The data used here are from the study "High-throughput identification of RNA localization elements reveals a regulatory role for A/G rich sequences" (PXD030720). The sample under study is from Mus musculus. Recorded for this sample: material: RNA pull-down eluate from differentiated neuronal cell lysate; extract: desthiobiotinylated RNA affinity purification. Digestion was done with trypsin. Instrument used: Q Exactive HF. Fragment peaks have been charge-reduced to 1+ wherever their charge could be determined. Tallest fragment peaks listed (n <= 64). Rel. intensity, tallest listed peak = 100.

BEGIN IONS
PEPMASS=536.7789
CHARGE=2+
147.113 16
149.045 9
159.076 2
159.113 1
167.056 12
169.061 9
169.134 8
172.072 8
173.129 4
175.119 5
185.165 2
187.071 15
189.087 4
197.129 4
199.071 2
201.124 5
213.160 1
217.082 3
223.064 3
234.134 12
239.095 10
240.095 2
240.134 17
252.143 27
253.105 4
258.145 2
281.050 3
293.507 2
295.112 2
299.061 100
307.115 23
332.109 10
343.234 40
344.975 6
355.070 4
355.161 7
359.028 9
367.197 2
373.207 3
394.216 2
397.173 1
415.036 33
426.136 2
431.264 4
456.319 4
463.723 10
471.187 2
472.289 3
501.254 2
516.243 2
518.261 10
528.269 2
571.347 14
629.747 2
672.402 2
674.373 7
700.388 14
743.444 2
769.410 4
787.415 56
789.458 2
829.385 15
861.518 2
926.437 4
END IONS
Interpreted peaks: y1 147.113, y3 343.234, y4 456.319, y5 571.347, y6 700.388, y7 787.415, y7^2+ 394.216, b2 187.071, y7-H2O 769.410, b2-H2O 169.061, b4-H2O 355.161, a2 159.076, a3 258.145, precursor-NH3^2+ 528.269, SED internal 332.109
Assignment: EGVSEDLPVK (confidence 99%)
Modifications: none
Monoisotopic mass: 1071.5448 Da
Share of listed intensity explained: 33%
Backbone bonds with an ion: 7 of 9
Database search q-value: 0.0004
From protein: E3 ubiquitin-protein ligase MYCBP2 (Mycbp2, Q7TPH6)
Location: 3452-3461
Order taken from the database: E1-G2, P8-V9